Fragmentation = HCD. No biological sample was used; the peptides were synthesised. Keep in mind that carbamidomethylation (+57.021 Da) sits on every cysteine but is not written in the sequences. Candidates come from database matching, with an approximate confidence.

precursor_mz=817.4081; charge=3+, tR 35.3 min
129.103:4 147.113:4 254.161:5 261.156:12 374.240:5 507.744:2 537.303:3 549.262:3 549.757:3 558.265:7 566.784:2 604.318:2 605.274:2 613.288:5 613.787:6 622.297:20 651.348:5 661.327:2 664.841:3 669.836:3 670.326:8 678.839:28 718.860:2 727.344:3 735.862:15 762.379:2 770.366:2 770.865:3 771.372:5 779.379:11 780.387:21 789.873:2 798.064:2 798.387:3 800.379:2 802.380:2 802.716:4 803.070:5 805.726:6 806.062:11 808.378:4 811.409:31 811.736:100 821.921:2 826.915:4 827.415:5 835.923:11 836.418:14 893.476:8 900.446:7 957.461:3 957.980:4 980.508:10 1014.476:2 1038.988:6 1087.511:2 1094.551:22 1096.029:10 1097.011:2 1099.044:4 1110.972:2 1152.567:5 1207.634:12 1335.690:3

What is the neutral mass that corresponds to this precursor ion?
The neutral mass is 2449.202 Da, from (m/z − 1.00728) × 3.

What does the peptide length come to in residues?
20 residues.

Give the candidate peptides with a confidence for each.
RPKTCEQNTQLNSIENYLNK 99%

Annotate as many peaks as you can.
129.10,y1-18
147.11,y1
254.16,b2
261.16,y2
374.24,y3
507.74,b8^2+
537.30,y4
549.26,b9-18^2+
549.76,b9-17^2+
558.27,b9^2+
604.32,y10^2+
613.29,b10-18^2+
613.79,b10-17^2+
622.30,b10^2+
651.35,y5
669.84,b11-18^2+
670.33,b11-17^2+
678.84,b11^2+
727.34,b12-17^2+
735.86,b12^2+
762.38,y6-18
770.37,b13-18^2+
770.87,b13-17^2+
771.37,b13-17^2+ isotope
779.38,b13^2+
780.39,y6
811.41,prec-18^3+
811.74,prec-17^3+
826.92,b14-18^2+
827.42,b14-17^2+
835.92,b14^2+
836.42,b14^2+ isotope
893.48,y7
900.45,b7
957.46,b16^2+
980.51,y8
1014.48,b8
1038.99,b17^2+
1094.55,y9
1099.04,y18^2+
1152.57,b19^2+
1207.63,y10
1335.69,y11

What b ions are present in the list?
b2, b7, b8, b9, b10, b11, b12, b13, b14, b16, b17 and b19.